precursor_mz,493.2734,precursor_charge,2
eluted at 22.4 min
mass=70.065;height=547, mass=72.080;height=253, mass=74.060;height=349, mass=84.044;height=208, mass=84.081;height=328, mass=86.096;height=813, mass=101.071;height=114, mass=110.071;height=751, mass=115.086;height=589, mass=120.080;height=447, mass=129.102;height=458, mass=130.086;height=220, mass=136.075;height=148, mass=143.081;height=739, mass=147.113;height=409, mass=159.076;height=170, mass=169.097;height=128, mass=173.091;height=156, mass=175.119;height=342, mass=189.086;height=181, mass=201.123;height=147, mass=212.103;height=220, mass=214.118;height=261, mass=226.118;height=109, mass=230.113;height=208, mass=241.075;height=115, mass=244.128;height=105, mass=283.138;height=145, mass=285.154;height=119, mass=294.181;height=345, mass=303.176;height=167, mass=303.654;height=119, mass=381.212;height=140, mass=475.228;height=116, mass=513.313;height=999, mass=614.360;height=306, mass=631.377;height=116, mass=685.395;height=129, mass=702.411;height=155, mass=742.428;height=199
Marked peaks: {"y1+": 175.12, "y3+": 303.18, "y5+": 513.31, "y6+": 614.36, "y7+": 685.40, "b2+": 143.08, "b3+": 244.13, "b3-H2O+": 226.12, "b4-H2O+": 283.14, "a2+": 115.09, "internal-TG": 159.08, "internal-AT": 173.09, "internal-ATG-H2O": 212.10, "internal-ATG": 230.11, "imm(P)": 70.07, "imm(T)": 74.06, "imm(L/I)": 86.10}
Assignment: AATGATPIAGR
Confidence: firm, 99%
Formula: C41H72N14O14; Intensity explained: 53%; Bonds covered: 7 of 10; Specificity: one end was not made by the enzyme

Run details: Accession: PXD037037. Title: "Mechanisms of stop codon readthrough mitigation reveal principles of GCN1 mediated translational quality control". Species listed for the study: Caenorhabditis elegans and Homo sapiens. Digestion protease: trypsin. Spectra were recorded on Q Exactive HF using HCD fragmentation.